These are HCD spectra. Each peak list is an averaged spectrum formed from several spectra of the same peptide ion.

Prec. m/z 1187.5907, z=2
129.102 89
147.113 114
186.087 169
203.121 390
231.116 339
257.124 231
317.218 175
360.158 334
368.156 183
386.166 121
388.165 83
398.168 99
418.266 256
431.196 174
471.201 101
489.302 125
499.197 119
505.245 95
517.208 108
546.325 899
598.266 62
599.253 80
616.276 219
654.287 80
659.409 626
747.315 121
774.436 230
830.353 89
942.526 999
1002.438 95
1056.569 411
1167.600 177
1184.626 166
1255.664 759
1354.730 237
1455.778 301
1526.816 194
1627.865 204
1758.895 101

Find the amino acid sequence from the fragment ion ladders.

The precursor at m/z 1187.5907, charge 2+, has a neutral mass of 2373.167 Da.

Reading from the C-terminal end, the y series starts at water plus a proton (19.018):
y1 147.113: +128.095 = K
y3 317.218: +170.105 = maybe A + V, or G + L/I; order not shown
y4 418.266: +101.048 = T
y5 489.302: +71.036 = A
y6 546.325: +57.023 = G
y7 659.409: +113.084 = L/I
y8 774.436: +115.027 = D
y10 942.526: +168.090 = maybe A + P; order not shown
y11 1056.569: +114.043 = N
y12 1184.626: +128.057 = Q
y13 1255.664: +71.038 = A
y14 1354.730: +99.066 = V
y15 1455.778: +101.048 = T
y16 1526.816: +71.038 = A
y17 1627.865: +101.049 = T
y18 1758.895: +131.030 = M
Last y -> MH+ (whole peptide): 615.28 = a gap, left open

The b-ion series, read from the N-terminus, with a start of 1.007 (one proton):
b2 231.116: +230.109 = maybe E + T, or M + V; order not shown
b3 360.158: +129.042 = E
b4 431.196: +71.038 = A
b6 616.276: +185.080 = maybe A + N, or G + Q; order not shown
b7 747.315: +131.039 = M

Together the steps give [gap 230.109]EA[gap 185.080]MTATVAQN[gap 168.090]DLGAT[gap 170.105]K, with each open stretch written as its mass. Mass does not tell L from I, so L stands for either.

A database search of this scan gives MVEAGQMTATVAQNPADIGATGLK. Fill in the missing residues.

230.109 Da is MV, whose residues add up to 230.109.
185.080 Da is GQ, whose residues add up to 185.080.
168.090 Da is PA, whose residues add up to 168.090.
170.105 Da is GL, whose residues add up to 170.106.
Total: 2373.167 Da calculated, 2373.167 Da from the precursor.

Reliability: 99%
Annotated peaks: {"147.11": "y1 +K", "317.22": "y3 +GL", "418.27": "y4 +T", "489.30": "y5 +A", "546.33": "y6 +G", "659.41": "y7 +I", "774.44": "y8 +D", "942.53": "y10 +PA", "1056.57": "y11 +N", "1184.63": "y12 +Q", "1255.66": "y13 +A", "1354.73": "y14 +V", "1455.78": "y15 +T", "1526.82": "y16 +A", "1627.87": "y17 +T", "1758.90": "y18 +M", "231.12": "b2 +MV", "360.16": "b3 +E", "431.20": "b4 +A", "616.28": "b6 +GQ", "747.32": "b7 +M", "129.10": "y1-H2O", "1167.60": "y12-NH3", "598.27": "b6-H2O", "599.25": "b6-NH3", "830.35": "b8-H2O", "1002.44": "b10-H2O", "203.12": "a2", "186.09": "internal GQ", "257.12": "internal AGQ", "386.17": "internal EAGQ", "388.17": "internal AGQM", "398.17": "internal NPAD"}